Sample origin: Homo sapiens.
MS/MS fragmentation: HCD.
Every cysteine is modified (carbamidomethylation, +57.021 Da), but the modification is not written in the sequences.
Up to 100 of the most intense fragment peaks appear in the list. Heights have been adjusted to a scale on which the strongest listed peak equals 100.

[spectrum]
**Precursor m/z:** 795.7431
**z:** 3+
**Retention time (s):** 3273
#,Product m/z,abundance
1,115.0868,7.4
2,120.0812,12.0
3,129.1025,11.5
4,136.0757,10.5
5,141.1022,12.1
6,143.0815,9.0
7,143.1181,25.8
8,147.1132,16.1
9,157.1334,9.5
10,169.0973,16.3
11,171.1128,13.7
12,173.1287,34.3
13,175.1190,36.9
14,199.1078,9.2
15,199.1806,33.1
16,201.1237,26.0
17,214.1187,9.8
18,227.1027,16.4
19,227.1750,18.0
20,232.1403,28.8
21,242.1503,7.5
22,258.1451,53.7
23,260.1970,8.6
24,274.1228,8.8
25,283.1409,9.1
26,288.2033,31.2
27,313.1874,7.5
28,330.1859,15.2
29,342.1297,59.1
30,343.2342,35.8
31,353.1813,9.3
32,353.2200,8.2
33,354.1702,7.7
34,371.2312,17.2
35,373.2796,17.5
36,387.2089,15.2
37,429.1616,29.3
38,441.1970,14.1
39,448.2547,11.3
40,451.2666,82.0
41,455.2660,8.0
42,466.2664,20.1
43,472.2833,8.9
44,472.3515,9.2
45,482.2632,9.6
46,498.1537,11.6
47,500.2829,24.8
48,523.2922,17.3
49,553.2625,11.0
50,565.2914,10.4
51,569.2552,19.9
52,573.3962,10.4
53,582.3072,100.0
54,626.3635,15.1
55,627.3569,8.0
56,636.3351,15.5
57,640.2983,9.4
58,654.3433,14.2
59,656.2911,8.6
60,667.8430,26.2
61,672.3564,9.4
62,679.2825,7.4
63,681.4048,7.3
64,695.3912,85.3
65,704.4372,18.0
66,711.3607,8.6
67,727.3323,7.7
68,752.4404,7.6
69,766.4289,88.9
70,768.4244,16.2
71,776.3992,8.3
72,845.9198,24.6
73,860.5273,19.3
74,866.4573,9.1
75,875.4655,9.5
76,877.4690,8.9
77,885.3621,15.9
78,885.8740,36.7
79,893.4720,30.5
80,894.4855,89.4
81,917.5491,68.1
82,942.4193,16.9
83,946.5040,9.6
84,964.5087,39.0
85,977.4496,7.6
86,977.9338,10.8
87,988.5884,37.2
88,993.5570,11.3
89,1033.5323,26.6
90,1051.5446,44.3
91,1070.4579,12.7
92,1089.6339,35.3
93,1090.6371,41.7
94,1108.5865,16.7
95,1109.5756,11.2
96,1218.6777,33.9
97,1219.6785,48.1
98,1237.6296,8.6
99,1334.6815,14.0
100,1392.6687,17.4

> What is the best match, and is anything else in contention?
APPSLGPSSVASPEDVQALMYLR
Match probability: 0.99

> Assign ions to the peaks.
136.0757: immonium Y
141.1022: a2
143.1181: internal LG-28
169.0973: b2
171.1128: internal LG
173.1287: internal SL-28
175.1190: y1
199.1078: internal PE-28
201.1237: internal SL
227.1027: internal PE
258.1451: internal SLG
283.1409: y4-17^2+
288.2033: y2
313.1874: internal QAL
342.1297: internal PED
353.1813: b4
429.1616: internal SPED
441.1970: internal PEDV
448.2547: b5-18
451.2666: y3
466.2664: b5
523.2922: b6
569.2552: internal PEDVQ
582.3072: y4
640.2983: internal PEDVQA
667.8430: y11^2+
695.3912: y5
711.3607: y12^2+
766.4289: y6
776.3992: b9-18
875.4655: b10-18
877.4690: y7-17
893.4720: b10
894.4855: y7
946.5040: b11-18
964.5087: b11
993.5570: y8
1033.5323: b12-18
1051.5446: b12
1108.5865: y9
1237.6296: y10
1334.6815: y11
1392.6687: b15

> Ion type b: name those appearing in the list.
b2, b4, b5, b6, b10, b11, b12 and b15.

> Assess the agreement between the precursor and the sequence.
Referenced to the computed m/z of 795.7421, the error is +1.2 ppm.

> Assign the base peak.
For m/z 582.3072, the assignment is y4: the last 4 residues (MYLR), charge 1+.

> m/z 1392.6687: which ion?
It is b15 at m/z 1392.6687: the first 15 residues (APPSLGPSSVASPED), charge 1+.